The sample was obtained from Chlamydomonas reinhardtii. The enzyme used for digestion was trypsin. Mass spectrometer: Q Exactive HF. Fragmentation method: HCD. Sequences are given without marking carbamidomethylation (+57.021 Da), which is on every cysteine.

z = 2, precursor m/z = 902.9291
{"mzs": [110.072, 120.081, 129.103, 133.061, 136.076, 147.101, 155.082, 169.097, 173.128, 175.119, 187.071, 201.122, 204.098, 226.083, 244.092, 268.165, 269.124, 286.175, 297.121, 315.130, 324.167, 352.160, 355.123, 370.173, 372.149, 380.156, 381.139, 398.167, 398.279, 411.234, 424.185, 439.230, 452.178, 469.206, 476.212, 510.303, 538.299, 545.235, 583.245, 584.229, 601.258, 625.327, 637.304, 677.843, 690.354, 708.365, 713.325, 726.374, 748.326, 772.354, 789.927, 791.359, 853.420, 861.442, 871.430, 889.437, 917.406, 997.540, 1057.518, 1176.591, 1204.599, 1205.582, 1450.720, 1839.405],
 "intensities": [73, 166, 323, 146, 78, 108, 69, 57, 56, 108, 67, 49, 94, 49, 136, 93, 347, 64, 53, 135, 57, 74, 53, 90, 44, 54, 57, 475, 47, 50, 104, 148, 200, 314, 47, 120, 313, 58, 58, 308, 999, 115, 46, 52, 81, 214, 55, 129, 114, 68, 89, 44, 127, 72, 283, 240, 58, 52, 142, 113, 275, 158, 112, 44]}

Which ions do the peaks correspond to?
  133.061 y1 +N
  204.098 y2 +A
  601.258 y6
  748.326 y7 +F
  439.230 b4
  538.299 b5 +V
  625.327 b6 +S
  726.374 b7 +T
  889.437 b8 +Y
  1204.599 b11 +PAF
  187.071 y2-NH3
  315.130 y3-H2O
  583.245 y6-H2O
  584.229 y6-NH3
  708.365 b7-H2O
  871.430 b8-H2O
  411.234 a4
  510.303 a5
  861.442 a8
  155.082 internal PG
  169.097 internal PA
  226.083 internal NE-H2O
  244.092 internal NE
  269.124 internal PGN
  324.167 internal SHV
  372.149 internal GNEA
  398.167 internal PGNE
  469.206 internal PGNEA
  110.072 immonium H
  120.081 immonium F
  136.076 immonium Y

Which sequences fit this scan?
LTSHVSTYPAFPGNEAN - 0.99

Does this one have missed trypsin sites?
Zero.